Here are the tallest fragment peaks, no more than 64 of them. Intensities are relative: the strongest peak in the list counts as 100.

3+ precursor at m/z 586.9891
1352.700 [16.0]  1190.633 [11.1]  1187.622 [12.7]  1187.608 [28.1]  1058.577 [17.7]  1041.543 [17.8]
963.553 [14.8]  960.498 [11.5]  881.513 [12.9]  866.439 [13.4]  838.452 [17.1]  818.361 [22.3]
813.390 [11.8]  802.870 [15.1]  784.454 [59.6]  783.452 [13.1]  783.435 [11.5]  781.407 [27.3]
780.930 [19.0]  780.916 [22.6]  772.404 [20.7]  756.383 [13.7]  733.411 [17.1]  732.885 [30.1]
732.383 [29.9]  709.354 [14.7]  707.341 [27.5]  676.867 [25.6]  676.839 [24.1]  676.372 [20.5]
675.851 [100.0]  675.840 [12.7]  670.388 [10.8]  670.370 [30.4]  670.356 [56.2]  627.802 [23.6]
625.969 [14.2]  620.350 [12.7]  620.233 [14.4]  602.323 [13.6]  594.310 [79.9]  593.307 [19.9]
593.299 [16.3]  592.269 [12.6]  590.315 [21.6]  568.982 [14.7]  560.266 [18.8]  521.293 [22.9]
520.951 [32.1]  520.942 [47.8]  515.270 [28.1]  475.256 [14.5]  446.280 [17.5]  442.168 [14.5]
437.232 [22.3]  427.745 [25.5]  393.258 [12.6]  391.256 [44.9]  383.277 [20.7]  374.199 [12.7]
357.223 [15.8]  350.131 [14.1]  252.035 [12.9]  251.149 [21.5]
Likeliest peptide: VVPIYEGFALSHAISR, 99%
Mods: none
Precursor error: -0.6 ppm
Intensity explained: 29%
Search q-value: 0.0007
Taxon: Candidatus Lokiarchaeum
Neutral mass: 1757.945 Da
Termini: one end was not made by the enzyme
Annotation: {"594.310": "y11++", "520.942": "y14+++", "670.370": "y6+", "732.885": "y13++ M+1", "732.383": "y13++", "707.341": "int(PIYEGF)", "427.745": "y8++", "780.916": "y14++", "772.404": "y14-NH3++", "1041.543": "y10-NH3+", "1058.577": "y10+", "446.280": "y4+", "357.223": "y3-H2O+", "783.452": "y7+", "675.840": "y12++", "1187.622": "y11+"}

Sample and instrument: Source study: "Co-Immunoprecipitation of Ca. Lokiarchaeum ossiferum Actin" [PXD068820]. Organism: Candidatus Lokiarchaeum ossiferum. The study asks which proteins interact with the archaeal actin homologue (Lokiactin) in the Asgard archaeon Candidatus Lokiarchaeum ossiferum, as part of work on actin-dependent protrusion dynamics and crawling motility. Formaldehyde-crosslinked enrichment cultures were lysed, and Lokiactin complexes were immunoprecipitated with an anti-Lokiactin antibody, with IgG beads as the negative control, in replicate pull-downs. Experimental condition: material: formaldehyde-crosslinked cell lysate; treatment: anti-Lokiactin antibody pull-down; extract: immunoprecipitation, on-bead digest. Enzyme used for proteolysis: trypsin. MS instrument: timsTOF HT.